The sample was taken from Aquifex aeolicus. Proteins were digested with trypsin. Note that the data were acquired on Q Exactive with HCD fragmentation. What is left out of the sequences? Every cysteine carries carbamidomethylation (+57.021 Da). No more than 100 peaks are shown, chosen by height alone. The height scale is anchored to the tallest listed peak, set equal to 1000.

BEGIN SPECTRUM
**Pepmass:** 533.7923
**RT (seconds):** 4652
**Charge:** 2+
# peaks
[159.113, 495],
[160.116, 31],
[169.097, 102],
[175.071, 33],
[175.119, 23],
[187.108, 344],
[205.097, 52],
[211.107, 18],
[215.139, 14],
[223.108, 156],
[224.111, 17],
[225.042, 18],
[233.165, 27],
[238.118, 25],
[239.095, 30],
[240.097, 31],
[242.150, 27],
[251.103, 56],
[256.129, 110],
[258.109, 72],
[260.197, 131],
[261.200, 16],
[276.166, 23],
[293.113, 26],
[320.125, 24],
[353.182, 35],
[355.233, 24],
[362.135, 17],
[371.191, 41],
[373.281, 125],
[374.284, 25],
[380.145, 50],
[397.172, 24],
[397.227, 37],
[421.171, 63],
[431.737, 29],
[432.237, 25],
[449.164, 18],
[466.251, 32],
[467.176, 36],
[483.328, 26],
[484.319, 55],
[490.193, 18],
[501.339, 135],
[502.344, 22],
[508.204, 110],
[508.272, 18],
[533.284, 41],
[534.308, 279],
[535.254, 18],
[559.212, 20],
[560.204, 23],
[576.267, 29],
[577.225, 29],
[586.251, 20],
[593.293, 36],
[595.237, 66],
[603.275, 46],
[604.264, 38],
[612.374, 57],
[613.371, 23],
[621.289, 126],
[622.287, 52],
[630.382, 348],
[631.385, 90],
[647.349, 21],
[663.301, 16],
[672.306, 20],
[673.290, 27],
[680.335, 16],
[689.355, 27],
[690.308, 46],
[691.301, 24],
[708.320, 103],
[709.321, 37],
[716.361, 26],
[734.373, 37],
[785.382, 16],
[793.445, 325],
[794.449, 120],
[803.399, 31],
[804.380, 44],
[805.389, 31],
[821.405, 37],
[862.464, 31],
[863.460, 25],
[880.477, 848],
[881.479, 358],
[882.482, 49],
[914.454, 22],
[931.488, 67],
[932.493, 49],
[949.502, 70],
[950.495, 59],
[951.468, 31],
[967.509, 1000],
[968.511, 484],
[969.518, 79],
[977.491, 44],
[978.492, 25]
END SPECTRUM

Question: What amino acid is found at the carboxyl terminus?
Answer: Lysine, i.e. K.

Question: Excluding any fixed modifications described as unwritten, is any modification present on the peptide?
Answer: No reportable modification.

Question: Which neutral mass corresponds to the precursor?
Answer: Neutral mass: 1065.570 Da; formula: (m/z − 1.00728) × 2.

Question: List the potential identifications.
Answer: VSSYEQLLK
Estimated probability: 99%

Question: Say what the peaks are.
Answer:
m/z 159.113: a2
m/z 160.116: a2 iso1
m/z 169.097: b2-H2O
m/z 175.071: int. SS
m/z 187.108: b2
m/z 223.108: int. SY-CO
m/z 224.111: int. SY-CO iso1
m/z 240.097: int. EQ-H2O
m/z 242.150: int. QL
m/z 251.103: int. SY
m/z 256.129: b3-H2O
m/z 258.109: int. EQ
m/z 260.197: y2
m/z 261.200: y2 iso1
m/z 293.113: int. YE
m/z 353.182: int. EQL-H2O
m/z 355.233: int. QLL
m/z 362.135: int. SYE-H2O
m/z 371.191: int. EQL
m/z 373.281: y3
m/z 374.284: y3 iso1
m/z 380.145: int. SYE
m/z 397.227: y6 2+
m/z 421.171: int. YEQ
m/z 431.737: y7-H2O 2+
m/z 432.237: y7-H2O 2+ iso1
m/z 467.176: int. SSYE
m/z 483.328: y4-H2O
m/z 501.339: y4
m/z 502.344: y4 iso1
m/z 508.204: int. SYEQ
m/z 612.374: y5-H2O
m/z 613.371: y5-H2O iso1
m/z 630.382: y5
m/z 631.385: y5 iso1
m/z 793.445: y6
m/z 794.449: y6 iso1
m/z 862.464: y7-H2O
m/z 863.460: y7-H2O iso1
m/z 880.477: y7
m/z 881.479: y7 iso1
m/z 882.482: y7 iso2
m/z 949.502: y8-H2O
m/z 967.509: y8
m/z 968.511: y8 iso1
m/z 969.518: y8 iso2